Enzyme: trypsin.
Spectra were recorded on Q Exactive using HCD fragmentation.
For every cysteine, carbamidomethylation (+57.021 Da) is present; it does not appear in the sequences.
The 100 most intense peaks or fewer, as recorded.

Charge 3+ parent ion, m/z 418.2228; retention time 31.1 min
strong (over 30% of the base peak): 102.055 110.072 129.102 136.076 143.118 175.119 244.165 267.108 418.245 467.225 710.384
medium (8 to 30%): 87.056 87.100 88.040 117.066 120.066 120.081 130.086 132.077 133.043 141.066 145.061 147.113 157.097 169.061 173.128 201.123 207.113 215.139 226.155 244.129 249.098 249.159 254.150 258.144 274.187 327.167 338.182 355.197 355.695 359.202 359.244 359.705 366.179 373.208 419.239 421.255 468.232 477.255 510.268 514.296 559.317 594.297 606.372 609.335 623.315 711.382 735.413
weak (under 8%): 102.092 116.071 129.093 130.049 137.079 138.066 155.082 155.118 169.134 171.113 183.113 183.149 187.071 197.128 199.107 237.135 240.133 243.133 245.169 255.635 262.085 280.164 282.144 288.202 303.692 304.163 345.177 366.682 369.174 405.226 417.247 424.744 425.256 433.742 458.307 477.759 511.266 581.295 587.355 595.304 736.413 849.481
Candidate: EGISGVTVHEPK
Probability correct: 99%
Mods: none; Chemical formula: C54H89N15O19; Calculated monoisotopic mass: 1251.6459 Da; Neutral mass: 1251.647 Da; Order not fixed by the main ion series: E1-G2
Ions assigned: 129.102 y1-H2O, 244.165 y2, 710.384 y6, 110.072 imm(H), 467.225 internal TVHE, 102.055 a1, 169.061 b2-H2O, 510.268 y4, 147.113 y1, 355.197 y3-H2O, 366.179 internal VHE, 338.182 internal TVH, 609.335 y5, 711.382 y6 isotope, 477.255 y9^2, 130.086 y1-NH3, 258.144 internal GIS, 468.232 internal TVHE isotope, 226.155 y2-H2O, 244.129 internal SGV, 373.208 y3, 282.144 b3-H2O, 240.133 internal GIS-H2O, 187.071 b2, 255.635 y4^2, 245.169 y2 isotope, 369.174 b4-H2O, 433.742 y8^2, 477.759 y9^2 isotope, 345.177 internal SGVT, 405.226 y7^2